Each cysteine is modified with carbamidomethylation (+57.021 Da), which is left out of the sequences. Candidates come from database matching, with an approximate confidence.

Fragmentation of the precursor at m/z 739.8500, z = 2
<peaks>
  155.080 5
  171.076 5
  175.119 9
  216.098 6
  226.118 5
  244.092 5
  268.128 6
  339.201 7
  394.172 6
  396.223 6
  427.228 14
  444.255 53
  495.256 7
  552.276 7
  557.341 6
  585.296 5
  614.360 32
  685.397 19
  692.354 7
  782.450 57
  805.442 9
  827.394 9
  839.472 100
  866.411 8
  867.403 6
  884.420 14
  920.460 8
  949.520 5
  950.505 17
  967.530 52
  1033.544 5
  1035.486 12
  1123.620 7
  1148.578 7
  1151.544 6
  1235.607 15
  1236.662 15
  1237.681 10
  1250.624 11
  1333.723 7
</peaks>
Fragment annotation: 175.119 is y1 +R | 692.354 is y6 | 805.442 is y7 +L | 920.460 is y8 +D | 1035.486 is y9 +D | 1148.578 is y10 +L | 1235.607 is y11 +S | 244.092 is b2 +NE | 216.098 is a2
Sequence: NESLDDLSSTEIR
How sure: 0.90
Also possible: none close
Modified residues: none | Elemental formula: C59H99N17O27 | Matched intensity: 13% | Source protein: Immunoglobulin-binding protein 1 (A0A5K4F7N6) | Location: 58-70 | Taxon: Schistosoma mansoni

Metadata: The specimen is from Schistosoma mansoni. The sample: material: esophageal fragment of adult worm; time: adult, 45 days after mouse infection. Protease for the digest: trypsin. Run on Q Exactive HF.